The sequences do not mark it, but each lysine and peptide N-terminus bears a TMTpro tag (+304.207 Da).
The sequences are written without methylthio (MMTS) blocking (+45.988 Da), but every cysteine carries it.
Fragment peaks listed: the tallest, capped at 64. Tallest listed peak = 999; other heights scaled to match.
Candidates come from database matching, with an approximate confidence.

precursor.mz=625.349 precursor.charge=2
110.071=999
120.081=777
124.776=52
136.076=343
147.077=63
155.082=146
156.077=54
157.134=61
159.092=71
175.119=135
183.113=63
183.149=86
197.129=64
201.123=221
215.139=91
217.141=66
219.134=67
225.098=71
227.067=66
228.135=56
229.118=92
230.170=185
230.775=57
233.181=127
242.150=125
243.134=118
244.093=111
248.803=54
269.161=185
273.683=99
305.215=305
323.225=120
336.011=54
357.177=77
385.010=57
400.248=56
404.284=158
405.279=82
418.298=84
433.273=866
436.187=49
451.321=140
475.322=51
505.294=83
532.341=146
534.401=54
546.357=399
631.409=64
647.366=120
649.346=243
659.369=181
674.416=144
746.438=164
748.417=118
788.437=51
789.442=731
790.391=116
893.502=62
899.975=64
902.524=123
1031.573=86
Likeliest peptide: QIQDLELS
Probability: 0.99
Mods: only the fixed ones; Theoretical neutral mass: 1248.6886 Da; Matched intensity: 32%; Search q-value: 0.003; Source protein: Cytosol aminopeptidase (LAP3, P28838); Measured neutral mass: 1248.683 Da; Peptide ends: one end was not made by the enzyme; Residues whose order the peaks leave open: L7-S8
Peak identities:
219.134  y2
433.273  b1
546.357  b2
674.416  b3
789.442  b4
902.524  b5
1031.573  b6
201.123  y2-H2O
405.279  a1
357.177  int(IQD)
305.215  cleaved tag

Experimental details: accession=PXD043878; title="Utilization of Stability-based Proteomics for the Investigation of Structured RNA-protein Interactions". Sample organism: Homo sapiens. Recorded for this sample: strain: LNCaP; material: nuclear lysate. Proteolysis: trypsin. Mass spectrometer Orbitrap Exploris 480, fragmentation HCD.